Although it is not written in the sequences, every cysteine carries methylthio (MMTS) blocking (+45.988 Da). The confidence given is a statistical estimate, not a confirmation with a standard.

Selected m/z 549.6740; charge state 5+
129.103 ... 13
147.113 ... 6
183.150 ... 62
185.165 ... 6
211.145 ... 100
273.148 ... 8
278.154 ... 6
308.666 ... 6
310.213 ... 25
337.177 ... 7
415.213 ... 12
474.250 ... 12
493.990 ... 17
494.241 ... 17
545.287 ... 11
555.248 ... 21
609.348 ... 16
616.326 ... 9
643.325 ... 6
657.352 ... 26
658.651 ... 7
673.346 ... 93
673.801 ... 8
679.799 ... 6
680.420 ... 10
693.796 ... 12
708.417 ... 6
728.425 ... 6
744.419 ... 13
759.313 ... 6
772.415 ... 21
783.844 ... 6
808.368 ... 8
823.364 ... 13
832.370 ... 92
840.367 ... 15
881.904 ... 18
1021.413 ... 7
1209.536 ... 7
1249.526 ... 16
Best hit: RIM[+15.9949]GAAGVPLVPGYHGHEQDIDHMK 99%
Mods: oxidation on M3
Chemical formula: C119H186N36O35S2
Theoretical neutral mass: 2743.3323 Da
Mass error: +0.5 ppm
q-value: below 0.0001
Residues the ladder does not order: R1-G4, P9-L10, G13-Y14, G16-D20, I21-D22
Marked peaks:
129.103 ... 13 "y1-H2O+"
147.113 ... 6 "y1+"
183.150 ... 62 "int PL-CO"
185.165 ... 6 "n/a"
211.145 ... 100 "int PL"
273.148 ... 8 "b5++"
278.154 ... 6 "y2+"
308.666 ... 6 "b6++"
310.213 ... 25 "int VPL"
337.177 ... 7 "b7++"
415.213 ... 12 "y3+"
474.250 ... 12 "b4+"
493.990 ... 17 "n/a"
494.241 ... 17 "n/a"
545.287 ... 11 "b5+"
555.248 ... 21 "y14+++"
609.348 ... 16 "b13-H2O++"
616.326 ... 9 "b6+"
643.325 ... 6 "y5+"
657.352 ... 26 "n/a"
658.651 ... 7 "n/a"
673.346 ... 93 "b7+"
673.801 ... 8 "y11++"
679.799 ... 6 "n/a"
680.420 ... 10 "n/a"
693.796 ... 12 "n/a"
708.417 ... 6 "b8-CH4SO+"
728.425 ... 6 "n/a"
744.419 ... 13 "a8+"
759.313 ... 6 "n/a"
772.415 ... 21 "b8+"
783.844 ... 6 "y13++"
808.368 ... 8 "n/a"
823.364 ... 13 "y14-H2O++"
832.370 ... 92 "y14++"
840.367 ... 15 "n/a"
881.904 ... 18 "y15++"
1021.413 ... 7 "n/a"
1209.536 ... 7 "y10+"
1249.526 ... 16 "n/a"

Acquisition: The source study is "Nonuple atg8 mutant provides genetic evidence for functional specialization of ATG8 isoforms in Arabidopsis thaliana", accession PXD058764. The sample under study is from Arabidopsis thaliana. Sample details: strain: Col-0; material: seedlings, 7-day-old; extract: streptavidin pull-down of biotinylated proteins, on-bead trypsin digest. The sample was digested using trypsin. Data were collected with HCD fragmentation on Orbitrap Exploris 480.